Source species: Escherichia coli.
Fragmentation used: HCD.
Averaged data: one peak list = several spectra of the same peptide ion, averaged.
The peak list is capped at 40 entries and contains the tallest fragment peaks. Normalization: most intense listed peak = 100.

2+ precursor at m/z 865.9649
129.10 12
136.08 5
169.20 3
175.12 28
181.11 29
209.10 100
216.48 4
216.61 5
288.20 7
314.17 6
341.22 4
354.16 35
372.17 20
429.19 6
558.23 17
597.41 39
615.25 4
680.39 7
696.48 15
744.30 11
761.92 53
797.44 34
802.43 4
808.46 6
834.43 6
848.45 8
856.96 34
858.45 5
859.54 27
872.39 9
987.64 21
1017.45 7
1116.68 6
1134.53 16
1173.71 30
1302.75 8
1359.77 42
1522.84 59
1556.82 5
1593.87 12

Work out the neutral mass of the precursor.
It comes to 1729.915 Da, via (m/z − 1.00728) × 2.

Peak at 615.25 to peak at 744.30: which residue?
With a residue mass of 129.04, glutamate (E) matches the gap of 129.05.

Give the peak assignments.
{"y1": 175.12, "y2": 288.20, "y5": 597.41, "y6": 696.48, "y7": 859.54, "y8": 987.64, "y9": 1116.68, "y10": 1173.71, "y11": 1302.75, "y12": 1359.77, "y12(2+)": 680.39, "y13": 1522.84, "y13(2+)": 761.92, "y14": 1593.87, "y14(2+)": 797.44, "b2": 209.10, "b3": 372.17, "b4": 429.19, "b5": 558.23, "b6": 615.25, "b7": 744.30, "b8": 872.39, "b10": 1134.53, "b14": 1556.82, "b3-H2O": 354.16, "b9-H2O": 1017.45, "a2": 181.11, "prec-H2O(2+)": 856.96, "imm. Y": 136.08}

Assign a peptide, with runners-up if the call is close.
HAYGEGEKYVPLVLR
Reliability: 99%

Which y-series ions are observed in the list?
y1, y2, y5, y6, y7, y8, y9, y10, y11, y12, y13 and y14.

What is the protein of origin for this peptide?
N-methyl-L-tryptophan oxidase (solA, P40874), residues 52 to 66.